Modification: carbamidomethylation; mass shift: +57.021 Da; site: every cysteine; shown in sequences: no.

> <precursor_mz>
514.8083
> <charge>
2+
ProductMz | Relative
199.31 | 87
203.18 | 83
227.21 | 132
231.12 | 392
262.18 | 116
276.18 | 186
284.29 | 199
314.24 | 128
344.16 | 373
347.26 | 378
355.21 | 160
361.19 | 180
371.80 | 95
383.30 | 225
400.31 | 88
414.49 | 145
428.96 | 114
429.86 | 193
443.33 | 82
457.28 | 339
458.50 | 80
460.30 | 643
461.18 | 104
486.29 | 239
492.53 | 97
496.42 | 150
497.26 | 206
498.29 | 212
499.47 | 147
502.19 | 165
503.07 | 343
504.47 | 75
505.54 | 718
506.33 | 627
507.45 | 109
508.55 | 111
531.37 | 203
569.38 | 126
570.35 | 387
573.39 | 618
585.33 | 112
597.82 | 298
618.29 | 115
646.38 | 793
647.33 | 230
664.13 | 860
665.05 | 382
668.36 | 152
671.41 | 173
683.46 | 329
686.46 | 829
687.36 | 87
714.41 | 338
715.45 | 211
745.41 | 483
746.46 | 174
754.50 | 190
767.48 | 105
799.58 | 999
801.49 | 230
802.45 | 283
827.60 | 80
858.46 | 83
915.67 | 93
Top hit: LGLVDAVVSR
Probability correct: 0.99
Lower-ranked matches: none close
PTMs: none; Theoretical neutral mass: 1027.6026 Da; Intensity explained: 31%; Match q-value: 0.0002; Protein's organism: Ceratopteris richardii; Residues the ladder does not order: S9-R10
Peak labels: 262.18 is y2, 361.19 is y3, 460.30 is y4, 531.37 is y5, 646.38 is y6, 745.41 is y7, 858.46 is y8, 429.86 is y8++, 915.67 is y9, 284.29 is b3, 383.30 is b4, 498.29 is b5, 569.38 is b6, 668.36 is b7, 767.48 is b8, 355.21 is a4, 505.54 is precursor-H2O++, 461.18 is y4 isotope, 647.33 is y6 isotope, 746.46 is y7 isotope

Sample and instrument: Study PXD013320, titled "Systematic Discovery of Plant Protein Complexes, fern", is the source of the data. The sample derives from Ceratopteris richardii. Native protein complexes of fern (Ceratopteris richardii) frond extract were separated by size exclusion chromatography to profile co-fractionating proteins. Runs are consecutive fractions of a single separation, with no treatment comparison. Sample details: run type: fraction series; material: frond extract; extract: native extract, size exclusion chromatography. The digestion used trypsin. Instrument of acquisition: Orbitrap Fusion. MS2 resolution: low (0.5 m/z tolerance).